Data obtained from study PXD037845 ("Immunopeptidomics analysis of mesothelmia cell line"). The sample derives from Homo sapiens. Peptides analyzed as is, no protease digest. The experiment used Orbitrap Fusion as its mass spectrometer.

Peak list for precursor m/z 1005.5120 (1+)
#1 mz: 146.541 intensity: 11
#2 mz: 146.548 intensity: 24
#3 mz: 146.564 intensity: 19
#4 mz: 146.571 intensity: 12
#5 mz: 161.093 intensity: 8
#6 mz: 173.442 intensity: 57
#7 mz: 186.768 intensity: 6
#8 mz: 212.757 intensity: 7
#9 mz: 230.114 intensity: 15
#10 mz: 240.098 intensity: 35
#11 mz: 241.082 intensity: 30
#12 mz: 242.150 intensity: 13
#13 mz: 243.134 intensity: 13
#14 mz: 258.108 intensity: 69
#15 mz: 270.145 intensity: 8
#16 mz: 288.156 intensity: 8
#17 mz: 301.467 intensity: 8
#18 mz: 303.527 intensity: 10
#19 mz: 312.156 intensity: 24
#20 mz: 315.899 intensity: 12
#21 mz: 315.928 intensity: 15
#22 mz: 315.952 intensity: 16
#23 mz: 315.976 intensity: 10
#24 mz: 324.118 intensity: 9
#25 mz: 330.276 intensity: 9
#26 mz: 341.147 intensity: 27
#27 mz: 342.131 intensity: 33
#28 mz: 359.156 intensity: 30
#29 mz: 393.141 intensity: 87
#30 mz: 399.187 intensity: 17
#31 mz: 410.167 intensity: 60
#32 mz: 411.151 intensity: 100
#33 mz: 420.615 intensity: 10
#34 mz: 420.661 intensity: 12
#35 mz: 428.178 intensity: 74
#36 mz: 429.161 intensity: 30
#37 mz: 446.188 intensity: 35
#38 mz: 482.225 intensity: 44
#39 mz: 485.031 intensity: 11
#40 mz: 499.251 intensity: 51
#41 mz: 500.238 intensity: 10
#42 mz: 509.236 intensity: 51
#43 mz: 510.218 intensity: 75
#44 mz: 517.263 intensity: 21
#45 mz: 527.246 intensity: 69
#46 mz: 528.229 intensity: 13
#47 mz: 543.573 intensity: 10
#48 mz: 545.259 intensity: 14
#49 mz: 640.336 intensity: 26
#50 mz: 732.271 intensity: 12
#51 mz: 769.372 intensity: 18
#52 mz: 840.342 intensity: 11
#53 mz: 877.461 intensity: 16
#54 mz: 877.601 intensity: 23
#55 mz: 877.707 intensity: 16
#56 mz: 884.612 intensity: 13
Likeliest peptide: QETSVIESL [0.99]
Modifications: none | Precursor error: +2.1 ppm | Intensity explained: 29% | Source protein: Nonsense-mediated mRNA decay factor SMG7 (SMG7, Q92540) | Position in protein: 507-515 | Taxon: Homo sapiens
Ion assignments:
#1 mz: 146.541 intensity: 11 annotation: none
#2 mz: 146.548 intensity: 24 annotation: none
#3 mz: 146.564 intensity: 19 annotation: none
#4 mz: 146.571 intensity: 12 annotation: none
#5 mz: 161.093 intensity: 8 annotation: none
#6 mz: 173.442 intensity: 57 annotation: none
#7 mz: 186.768 intensity: 6 annotation: none
#8 mz: 212.757 intensity: 7 annotation: none
#9 mz: 230.114 intensity: 15 annotation: a2
#10 mz: 240.098 intensity: 35 annotation: none
#11 mz: 241.082 intensity: 30 annotation: none
#12 mz: 242.150 intensity: 13 annotation: none
#13 mz: 243.134 intensity: 13 annotation: none
#14 mz: 258.108 intensity: 69 annotation: b2
#15 mz: 270.145 intensity: 8 annotation: TSV-H2O internal
#16 mz: 288.156 intensity: 8 annotation: TSV internal
#17 mz: 301.467 intensity: 8 annotation: none
#18 mz: 303.527 intensity: 10 annotation: none
#19 mz: 312.156 intensity: 24 annotation: none
#20 mz: 315.899 intensity: 12 annotation: none
#21 mz: 315.928 intensity: 15 annotation: none
#22 mz: 315.952 intensity: 16 annotation: none
#23 mz: 315.976 intensity: 10 annotation: none
#24 mz: 324.118 intensity: 9 annotation: none
#25 mz: 330.276 intensity: 9 annotation: none
#26 mz: 341.147 intensity: 27 annotation: none
#27 mz: 342.131 intensity: 33 annotation: none
#28 mz: 359.156 intensity: 30 annotation: b3
#29 mz: 393.141 intensity: 87 annotation: none
#30 mz: 399.187 intensity: 17 annotation: none
#31 mz: 410.167 intensity: 60 annotation: none
#32 mz: 411.151 intensity: 100 annotation: none
#33 mz: 420.615 intensity: 10 annotation: none
#34 mz: 420.661 intensity: 12 annotation: none
#35 mz: 428.178 intensity: 74 annotation: b4-H2O
#36 mz: 429.161 intensity: 30 annotation: b4-NH3
#37 mz: 446.188 intensity: 35 annotation: b4
#38 mz: 482.225 intensity: 44 annotation: none
#39 mz: 485.031 intensity: 11 annotation: none
#40 mz: 499.251 intensity: 51 annotation: none
#41 mz: 500.238 intensity: 10 annotation: none
#42 mz: 509.236 intensity: 51 annotation: none
#43 mz: 510.218 intensity: 75 annotation: none
#44 mz: 517.263 intensity: 21 annotation: a5
#45 mz: 527.246 intensity: 69 annotation: b5-H2O
#46 mz: 528.229 intensity: 13 annotation: b5-NH3
#47 mz: 543.573 intensity: 10 annotation: none
#48 mz: 545.259 intensity: 14 annotation: b5
#49 mz: 640.336 intensity: 26 annotation: b6-H2O
#50 mz: 732.271 intensity: 12 annotation: none
#51 mz: 769.372 intensity: 18 annotation: b7-H2O
#52 mz: 840.342 intensity: 11 annotation: none
#53 mz: 877.461 intensity: 16 annotation: none
#54 mz: 877.601 intensity: 23 annotation: none
#55 mz: 877.707 intensity: 16 annotation: none
#56 mz: 884.612 intensity: 13 annotation: none